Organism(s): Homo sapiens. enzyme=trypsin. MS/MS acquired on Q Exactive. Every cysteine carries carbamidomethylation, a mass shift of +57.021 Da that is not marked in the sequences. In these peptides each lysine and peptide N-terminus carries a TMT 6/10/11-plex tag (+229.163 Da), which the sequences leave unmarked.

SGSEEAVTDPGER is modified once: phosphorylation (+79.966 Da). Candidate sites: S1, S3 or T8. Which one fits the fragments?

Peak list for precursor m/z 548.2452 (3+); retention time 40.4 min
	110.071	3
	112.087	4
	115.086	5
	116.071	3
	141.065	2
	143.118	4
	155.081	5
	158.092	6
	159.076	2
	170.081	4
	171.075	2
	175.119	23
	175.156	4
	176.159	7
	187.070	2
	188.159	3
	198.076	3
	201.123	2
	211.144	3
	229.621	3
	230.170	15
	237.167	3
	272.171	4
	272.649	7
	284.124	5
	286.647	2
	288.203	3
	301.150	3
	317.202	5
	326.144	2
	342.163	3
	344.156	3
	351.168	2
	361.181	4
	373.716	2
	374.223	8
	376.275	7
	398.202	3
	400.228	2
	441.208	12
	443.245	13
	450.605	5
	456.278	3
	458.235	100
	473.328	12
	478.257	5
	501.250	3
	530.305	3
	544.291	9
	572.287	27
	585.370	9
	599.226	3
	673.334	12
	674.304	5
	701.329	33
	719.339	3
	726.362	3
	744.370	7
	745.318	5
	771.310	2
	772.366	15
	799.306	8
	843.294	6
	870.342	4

A modification at S3 accounts for b(1) at 317.202 and b(2) at 374.223, whereas one at S1 does not. For y(6) at 674.304, b(5) at 799.306 and b(6) at 870.342, S3 gives a match and placement on T8 gives none. Site = S3; peptide = SGS[+79.9663]EEAVTDPGER.

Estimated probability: 0.99
Ion assignments:
- y(4), 458.235
- b(5)-H3PO4, 701.329
- b(4)-H3PO4, 572.287
- y(1), 175.119
- cleaved tag, 230.170
- b(6)-H3PO4, 772.366
- b(3)-H3PO4, 443.245
- y(4)-NH3, 441.208
- b(5), 799.306
- b(2), 374.223
- y(1)-NH3, 158.092
- PGE internal, 284.124
- y(6), 674.304
- b(1), 317.202
- PG internal, 155.081
- y(3), 361.181
- imm. R-NH3, 112.087
- b(6), 870.342
- y(3)-NH3, 344.156
- y(4)^2+, 229.621
- GE-CO internal, 159.076
- a(5), 771.310
- GE internal, 187.070
- VT internal, 201.123